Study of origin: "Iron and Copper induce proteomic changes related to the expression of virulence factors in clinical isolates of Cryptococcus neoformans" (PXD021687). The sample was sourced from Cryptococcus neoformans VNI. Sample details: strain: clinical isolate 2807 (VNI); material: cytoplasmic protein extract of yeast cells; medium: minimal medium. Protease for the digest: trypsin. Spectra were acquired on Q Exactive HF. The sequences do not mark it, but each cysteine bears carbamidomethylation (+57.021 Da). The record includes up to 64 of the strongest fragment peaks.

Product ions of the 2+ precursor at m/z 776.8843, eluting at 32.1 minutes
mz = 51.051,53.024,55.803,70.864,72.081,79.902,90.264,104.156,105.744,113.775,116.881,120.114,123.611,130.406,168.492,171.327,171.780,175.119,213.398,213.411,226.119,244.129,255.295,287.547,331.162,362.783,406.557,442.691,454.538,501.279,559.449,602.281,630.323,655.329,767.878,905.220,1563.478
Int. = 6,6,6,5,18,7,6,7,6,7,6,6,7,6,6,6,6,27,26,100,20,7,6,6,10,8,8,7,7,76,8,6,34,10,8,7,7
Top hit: GSVSSETFKEPTQR
Posterior probability: 90%
Elemental formula: C65H105N19O25
Precursor error: +0.7 ppm
Matched intensity: 42%
From protein: Large subunit ribosomal protein L27e (CNAG_00779, J9VMM1)
Stretches of unproven order: G1-V3, S5-K9, P11-Q13
Ion assignments:
- y4, 501.279
- y5, 630.323
- y1, 175.119
- b3-H2O, 226.119
- immonium V, 72.081
- b4, 331.162
- y11++, 655.329
- p-H2O++, 767.878
- b3, 244.129